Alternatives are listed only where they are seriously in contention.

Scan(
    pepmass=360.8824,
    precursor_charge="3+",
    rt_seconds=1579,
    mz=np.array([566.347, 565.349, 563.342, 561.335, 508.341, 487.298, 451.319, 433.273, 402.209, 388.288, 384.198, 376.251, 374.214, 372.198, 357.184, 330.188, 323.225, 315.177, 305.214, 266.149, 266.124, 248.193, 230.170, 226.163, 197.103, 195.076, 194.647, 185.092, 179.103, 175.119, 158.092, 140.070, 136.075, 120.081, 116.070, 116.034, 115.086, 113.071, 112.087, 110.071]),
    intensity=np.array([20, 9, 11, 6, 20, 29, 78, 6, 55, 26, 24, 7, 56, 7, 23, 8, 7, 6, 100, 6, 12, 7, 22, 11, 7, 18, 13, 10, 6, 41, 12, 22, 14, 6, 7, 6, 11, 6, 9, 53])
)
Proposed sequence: RGTSLDK(tmtpro)
Estimated confidence: good, 90%
Formula: C39[13C]7H82N12[15N]2O15 | Monoisotopic mass: 1079.6260 Da | Mass error: -0.5 ppm | Intensity explained: 48% | Bonds covered: 4 of 6 | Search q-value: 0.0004 | Species: Mus musculus | Observed mass: 1079.625 Da | Residues whose order the peaks leave open: R1-T3
Matched peaks:
* 305.214 = tag ion
* 451.319 = y1
* 374.214 = a4
* 402.209 = b4
* 384.198 = b4-H2O
* 566.347 = y2
* 158.092 = b3 2+
* 226.163 = y1 2+
* 112.087 = imm(R-NH3)
* 197.103 = b2-NH3
* 315.177 = b3

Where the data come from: Organism: Mus musculus. Experimental condition: material: chondrocytes; extract: total protein (unenriched); fraction: 05. Cleavage enzyme: trypsin. Spectrometer: Orbitrap Fusion Lumos.